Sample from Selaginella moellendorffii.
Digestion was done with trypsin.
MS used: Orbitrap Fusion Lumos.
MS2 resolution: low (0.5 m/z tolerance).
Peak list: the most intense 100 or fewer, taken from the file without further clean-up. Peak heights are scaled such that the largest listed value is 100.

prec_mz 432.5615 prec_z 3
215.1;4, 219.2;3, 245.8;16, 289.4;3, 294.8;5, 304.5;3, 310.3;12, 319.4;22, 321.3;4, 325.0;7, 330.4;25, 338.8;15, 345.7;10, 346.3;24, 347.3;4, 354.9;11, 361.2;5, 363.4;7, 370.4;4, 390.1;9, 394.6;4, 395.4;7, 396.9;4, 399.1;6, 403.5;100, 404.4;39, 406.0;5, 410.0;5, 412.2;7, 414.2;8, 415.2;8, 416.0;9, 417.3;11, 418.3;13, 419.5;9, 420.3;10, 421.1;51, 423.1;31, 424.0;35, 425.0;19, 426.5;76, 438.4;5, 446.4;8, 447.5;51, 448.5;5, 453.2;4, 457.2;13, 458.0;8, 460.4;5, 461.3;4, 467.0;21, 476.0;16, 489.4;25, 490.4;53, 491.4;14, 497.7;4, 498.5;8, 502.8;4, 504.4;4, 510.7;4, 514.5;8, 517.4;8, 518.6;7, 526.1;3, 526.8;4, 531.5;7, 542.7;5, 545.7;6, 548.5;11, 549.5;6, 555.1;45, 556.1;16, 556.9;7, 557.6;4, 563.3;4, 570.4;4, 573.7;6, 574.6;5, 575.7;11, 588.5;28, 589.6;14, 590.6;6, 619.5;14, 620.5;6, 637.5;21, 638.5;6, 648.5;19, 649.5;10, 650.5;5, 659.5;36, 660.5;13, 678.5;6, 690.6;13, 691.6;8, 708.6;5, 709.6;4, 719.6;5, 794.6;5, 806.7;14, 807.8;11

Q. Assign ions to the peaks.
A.
mz,ion
346.3,y3
403.5,y4
490.4,y5
637.5,y6
319.4,y6 2+
354.9,y7 2+
489.4,b5
588.5,b6
294.8,b6 2+
659.5,b7
330.4,b7 2+
806.7,b8
447.5,b9 2+
476.0,b10 2+
504.4,b11 2+
467.0,b10-H2O 2+
491.4,y5 isotope
589.6,b6 isotope
638.5,y6 isotope
660.5,b7 isotope

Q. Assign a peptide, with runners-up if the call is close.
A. {"KSSSVVAFSGGNR": "99%"}

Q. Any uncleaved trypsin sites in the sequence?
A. 1, after K1.

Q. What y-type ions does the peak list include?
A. y3, y4, y5, y6 and y7.

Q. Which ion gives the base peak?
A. The peak at m/z 403.5 is y4: the last 4 residues (GGNR), charge 1+.

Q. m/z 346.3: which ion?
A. What appears at m/z 346.3 is y3, namely the last 3 residues (GNR), charge 1+.